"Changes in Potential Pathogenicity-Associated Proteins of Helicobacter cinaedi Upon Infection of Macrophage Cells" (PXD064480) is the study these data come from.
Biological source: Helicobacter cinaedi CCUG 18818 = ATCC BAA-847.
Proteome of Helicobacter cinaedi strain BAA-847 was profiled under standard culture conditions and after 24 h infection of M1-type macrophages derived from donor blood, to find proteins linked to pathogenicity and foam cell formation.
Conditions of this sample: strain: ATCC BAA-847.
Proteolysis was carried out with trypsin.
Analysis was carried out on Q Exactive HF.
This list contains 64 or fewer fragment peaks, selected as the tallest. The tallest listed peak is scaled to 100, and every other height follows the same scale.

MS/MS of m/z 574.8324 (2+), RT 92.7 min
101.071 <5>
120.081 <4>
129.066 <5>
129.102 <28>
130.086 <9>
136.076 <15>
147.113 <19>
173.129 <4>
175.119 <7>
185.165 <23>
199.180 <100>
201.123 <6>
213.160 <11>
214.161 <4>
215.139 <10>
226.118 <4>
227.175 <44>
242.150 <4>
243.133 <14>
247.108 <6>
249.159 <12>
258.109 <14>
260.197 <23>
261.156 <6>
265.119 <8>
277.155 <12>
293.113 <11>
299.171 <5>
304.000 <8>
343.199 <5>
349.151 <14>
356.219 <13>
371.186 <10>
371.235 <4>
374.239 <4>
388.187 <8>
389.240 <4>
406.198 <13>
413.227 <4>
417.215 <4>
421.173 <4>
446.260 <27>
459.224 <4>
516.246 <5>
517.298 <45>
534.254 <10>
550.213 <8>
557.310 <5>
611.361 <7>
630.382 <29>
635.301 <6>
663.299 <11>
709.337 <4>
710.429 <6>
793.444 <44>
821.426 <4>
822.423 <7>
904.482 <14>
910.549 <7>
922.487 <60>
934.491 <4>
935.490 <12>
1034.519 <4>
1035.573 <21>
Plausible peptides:
#1 ILEYIAGEIK [very high]
Modifications: none
Formula: C54H89N11O16
Error: +1.2 ppm
Cleavages seen: 9 of 9
Residues whose order the peaks leave open: none
Ion assignments: internal AG-CO = 101.071; internal AG = 129.066; y1-H2O = 129.102; y1-NH3 = 130.086; imm(Y) = 136.076; y1 = 147.113; a2 = 199.180; internal LE-CO = 215.139; b2 = 227.175; internal IAG = 242.150; internal LE = 243.133; internal YI-CO = 249.159; internal AGE = 258.109; y2 = 260.197; internal EY-CO = 265.119; internal YI = 277.155; internal EY = 293.113; b3 = 356.219; internal LEY-H2O = 388.187; y3 = 389.240; internal LEY = 406.198; y4 = 446.260; y5 = 517.298; y6 = 630.382; y7 = 793.444; y8-H2O = 904.482; y8 = 922.487; y9 = 1035.573